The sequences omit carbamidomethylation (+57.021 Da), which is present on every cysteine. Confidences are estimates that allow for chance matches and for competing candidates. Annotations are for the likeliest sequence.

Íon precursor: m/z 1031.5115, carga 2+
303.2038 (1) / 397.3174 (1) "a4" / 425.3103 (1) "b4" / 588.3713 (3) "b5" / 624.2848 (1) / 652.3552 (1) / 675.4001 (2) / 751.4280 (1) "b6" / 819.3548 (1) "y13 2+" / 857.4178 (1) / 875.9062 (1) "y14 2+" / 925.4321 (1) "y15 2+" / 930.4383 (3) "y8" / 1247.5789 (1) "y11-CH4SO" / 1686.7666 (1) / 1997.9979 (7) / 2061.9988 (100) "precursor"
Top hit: VLVLYYSMYGHIETM(ox)AR, 45%; else VLVLYYSM(ox)YGHIETMAR, 40%
Protein match: NAD(P)H dehydrogenase (quinone) (Z1423/Z1504, Q8X4B4)

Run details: Material from Escherichia coli was analysed. Sample details: run type: fraction series; extract: tryptic digest, SCX StageTip fractionation; fraction: SCX fraction 2. The enzyme used for digestion was trypsin. Data were collected on timsTOF Pro.